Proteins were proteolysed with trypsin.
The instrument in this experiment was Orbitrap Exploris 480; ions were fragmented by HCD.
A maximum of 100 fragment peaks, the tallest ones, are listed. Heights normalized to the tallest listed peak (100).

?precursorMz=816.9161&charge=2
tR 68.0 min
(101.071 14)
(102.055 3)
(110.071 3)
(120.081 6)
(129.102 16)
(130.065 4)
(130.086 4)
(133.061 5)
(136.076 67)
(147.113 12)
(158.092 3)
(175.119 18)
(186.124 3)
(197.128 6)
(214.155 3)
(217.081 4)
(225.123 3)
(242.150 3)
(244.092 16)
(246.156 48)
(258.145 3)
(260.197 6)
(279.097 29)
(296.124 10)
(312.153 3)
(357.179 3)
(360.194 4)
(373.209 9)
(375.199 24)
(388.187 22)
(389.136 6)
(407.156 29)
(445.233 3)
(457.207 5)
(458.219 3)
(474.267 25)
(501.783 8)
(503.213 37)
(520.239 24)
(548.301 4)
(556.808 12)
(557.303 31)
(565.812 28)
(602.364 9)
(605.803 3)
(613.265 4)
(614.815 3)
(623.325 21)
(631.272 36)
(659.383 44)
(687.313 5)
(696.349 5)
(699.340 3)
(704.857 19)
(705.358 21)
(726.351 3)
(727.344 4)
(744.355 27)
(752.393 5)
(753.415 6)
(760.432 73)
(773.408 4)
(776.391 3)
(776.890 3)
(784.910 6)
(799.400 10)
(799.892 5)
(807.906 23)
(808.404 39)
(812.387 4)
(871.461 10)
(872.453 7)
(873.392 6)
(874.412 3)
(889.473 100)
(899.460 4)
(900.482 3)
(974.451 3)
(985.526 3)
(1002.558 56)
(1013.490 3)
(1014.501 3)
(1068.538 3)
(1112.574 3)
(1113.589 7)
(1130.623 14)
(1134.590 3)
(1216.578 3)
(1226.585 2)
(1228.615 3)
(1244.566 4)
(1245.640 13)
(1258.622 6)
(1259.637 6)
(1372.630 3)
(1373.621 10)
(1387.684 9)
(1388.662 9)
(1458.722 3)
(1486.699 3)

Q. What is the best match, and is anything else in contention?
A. (-17.03)-QIYDQLETGKVEAR (confident)

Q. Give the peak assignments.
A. 101.071 (imm Q), 102.055 (imm E), 136.076 (imm Y), 158.092 (y1-NH3), 175.119 (y1), 186.124 (int(GK)), 197.128 (a2), 214.155 (int(QL-CO)), 225.123 (b2), 242.150 (int(QL)), 244.092 (int(DQ)), 246.156 (y2), 279.097 (int(YD)), 357.179 (int(DQL)), 360.194 (a3), 375.199 (y3), 388.187 (b3), 407.156 (int(YDQ)), 474.267 (y4), 501.783 (y9++), 503.213 (b4), 520.239 (int(IYDQ)), 556.808 (y10-H2O++), 557.303 (y10-NH3++), 565.812 (y10++), 602.364 (y5), 613.265 (b5-H2O), 614.815 (y11-NH3++), 623.325 (y11++), 631.272 (b5), 659.383 (y6), 696.349 (y12-NH3++), 704.857 (y12++), 705.358 (y12++ isotope), 726.351 (b6-H2O), 744.355 (b6), 752.393 (y13-H2O++), 760.432 (y7), 807.906 (precursor-H2O++), 808.404 (precursor-NH3++), 871.461 (y8-H2O), 872.453 (y8-NH3), 873.392 (b7), 889.473 (y8), 974.451 (b8), 985.526 (y9-NH3), 1002.558 (y9), 1113.589 (y10-NH3), 1130.623 (y10), 1228.615 (y11-NH3), 1245.640 (y11), 1258.622 (b11), 1387.684 (b12), 1458.722 (b13)

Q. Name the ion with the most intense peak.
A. At m/z 889.473: y8, corresponding to the last 8 residues (ETGKVEAR), charge 1+.

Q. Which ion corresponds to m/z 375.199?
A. The ion y3 gives the peak at m/z 375.199; it corresponds to the last 3 residues (EAR), charge 1+.